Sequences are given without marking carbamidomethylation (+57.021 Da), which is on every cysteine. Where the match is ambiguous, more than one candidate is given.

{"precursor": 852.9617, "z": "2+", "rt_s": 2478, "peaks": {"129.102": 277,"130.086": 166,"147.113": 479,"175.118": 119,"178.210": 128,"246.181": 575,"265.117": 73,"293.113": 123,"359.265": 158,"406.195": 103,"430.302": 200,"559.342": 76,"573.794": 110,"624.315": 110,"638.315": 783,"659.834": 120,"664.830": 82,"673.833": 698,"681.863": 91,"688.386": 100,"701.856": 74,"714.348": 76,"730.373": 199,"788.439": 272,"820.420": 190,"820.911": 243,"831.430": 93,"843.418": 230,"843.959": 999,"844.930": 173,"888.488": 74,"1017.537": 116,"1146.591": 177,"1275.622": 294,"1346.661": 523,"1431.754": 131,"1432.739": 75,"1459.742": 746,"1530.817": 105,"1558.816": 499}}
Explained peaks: 129.10 = y1-H2O, 130.09 = y1-NH3, 147.11 = y1, 246.18 = y2, 265.12 = a2, 293.11 = b2, 359.27 = y3, 406.20 = b3, 430.30 = y4, 559.34 = y5, 573.79 = b9^2+, 638.32 = b10^2+, 664.83 = b11-H2O^2+, 673.83 = b11^2+, 688.39 = y6, 730.37 = b12^2+, 788.44 = y13^2+, 843.96 = parent-H2O^2+, 888.49 = b7, 1017.54 = b8, 1146.59 = b9, 1275.62 = b10, 1346.66 = b11, 1431.75 = a12, 1459.74 = b12, 1530.82 = a13, 1558.82 = b13
Top candidate: EYLVQRVEEEALVK
Match probability: 98%
Other contenders: nothing close
PTMs: none | Theoretical neutral mass: 1703.9094 Da | Mass error: -0.3 ppm | Precursor neutral mass: 1703.909 Da

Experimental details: Recorded for this sample: run type: standard. Acquired with HCD fragmentation. These are synthetic peptides, not a digest.